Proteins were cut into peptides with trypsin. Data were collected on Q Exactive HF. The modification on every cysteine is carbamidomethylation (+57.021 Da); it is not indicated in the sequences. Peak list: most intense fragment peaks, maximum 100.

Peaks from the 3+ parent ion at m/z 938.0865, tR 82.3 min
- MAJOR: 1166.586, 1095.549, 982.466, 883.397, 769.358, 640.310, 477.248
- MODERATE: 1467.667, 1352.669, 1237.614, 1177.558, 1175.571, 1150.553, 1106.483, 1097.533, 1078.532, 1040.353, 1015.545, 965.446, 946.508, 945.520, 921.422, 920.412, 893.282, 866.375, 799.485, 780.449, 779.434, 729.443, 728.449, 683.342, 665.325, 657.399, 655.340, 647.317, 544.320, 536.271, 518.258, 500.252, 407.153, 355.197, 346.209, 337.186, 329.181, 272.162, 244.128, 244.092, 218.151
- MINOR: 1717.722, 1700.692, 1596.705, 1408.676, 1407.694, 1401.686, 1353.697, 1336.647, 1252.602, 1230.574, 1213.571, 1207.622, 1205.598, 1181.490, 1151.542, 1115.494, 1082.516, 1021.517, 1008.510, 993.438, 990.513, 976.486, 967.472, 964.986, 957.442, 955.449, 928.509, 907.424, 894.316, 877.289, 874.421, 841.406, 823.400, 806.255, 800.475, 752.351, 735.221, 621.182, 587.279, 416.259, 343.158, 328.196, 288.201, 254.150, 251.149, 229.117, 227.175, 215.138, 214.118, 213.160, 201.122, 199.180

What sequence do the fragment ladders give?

From precursor m/z 938.0865 and charge 3+, the neutral mass comes to 2811.238 Da.

y ions read from the C-terminal end; the starting point is water plus a proton (19.018):
y2 218.151: +199.133 = tentatively A + K, order unknown
y3 346.209: +128.058 = Q
y4 477.248: +131.039 = M
y5 640.310: +163.062 = Y
y6 769.358: +129.048 = E
y7 883.397: +114.039 = N
y8 982.466: +99.069 = V
y9 1095.549: +113.083 = L/I
y10 1166.586: +71.037 = A
y11 1237.614: +71.028 = A
y13 1467.667: +230.053 = a mass that would fit D + D
y14 1596.705: +129.038 = E
What remains between the final y ion and the whole peptide (MH+)? 1215.54 = a gap, not read here

b ladder, starting at 1.007 for a proton, read from the N-terminus:
b ion 272.162: +271.155 = a gap, not read here
b ion 536.271: +264.109 = tentatively T + Y, order unknown
b ion 683.342: +147.071 = F
b ion 841.406: +158.064 = tentatively A + S, or G + T, order unknown
b ion 955.449: +114.043 = N
b ion 1115.494: +160.045 = C(+57.02)
b ion 1717.722: +602.228 = a gap, not read here

b 1115.494 plus y 1596.705 differs from the neutral mass plus two protons by 101.05 = T

That gives [gap 271.155][gap 264.109]F[gap 158.064]NCTE[gap 230.053]AALVNEYMQ[gap 199.133]; these steps do not settle the rest. Read L as L or I.

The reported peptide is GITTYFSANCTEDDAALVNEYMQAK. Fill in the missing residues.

GIT weighs 271.153, for the gap of 271.155.
TY weighs 264.111, for the gap of 264.109.
SA weighs 158.069, for the gap of 158.064.
DD weighs 230.054, for the gap of 230.053.
AK weighs 199.132, for the gap of 199.133.
Peptide mass: 2811.237 Da (calculated).

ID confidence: 0.99
Matched peaks: 201.122 -> y2-NH3+, 213.160 -> int LV, 214.118 -> int VN, 215.138 -> int IT, 218.151 -> y2+, 244.092 -> int NE, 254.150 -> b3-H2O+, 272.162 -> b3+, 328.196 -> y3-H2O+, 329.181 -> y3-NH3+, 343.158 -> int VNE, 346.209 -> y3+, 355.197 -> b4-H2O+, 407.153 -> int NEY, 477.248 -> y4+, 518.258 -> b5-H2O+, 536.271 -> b5+, 640.310 -> y5+, 655.340 -> a6+, 665.325 -> b6-H2O+, 683.342 -> b6+, 752.351 -> b7-H2O+, 769.358 -> y6+, 823.400 -> b8-H2O+, 841.406 -> b8+, 866.375 -> y7-NH3+, 883.397 -> y7+, 920.412 -> y16-H2O++, 955.449 -> b9+, 965.446 -> y8-NH3+, 982.466 -> y8+, 1078.532 -> y9-NH3+, 1095.549 -> y9+, 1115.494 -> b10+, 1166.586 -> y10+, 1237.614 -> y11+, 1352.669 -> y12+, 1467.667 -> y13+, 1596.705 -> y14+, 1700.692 -> b16-NH3+, 1717.722 -> b16+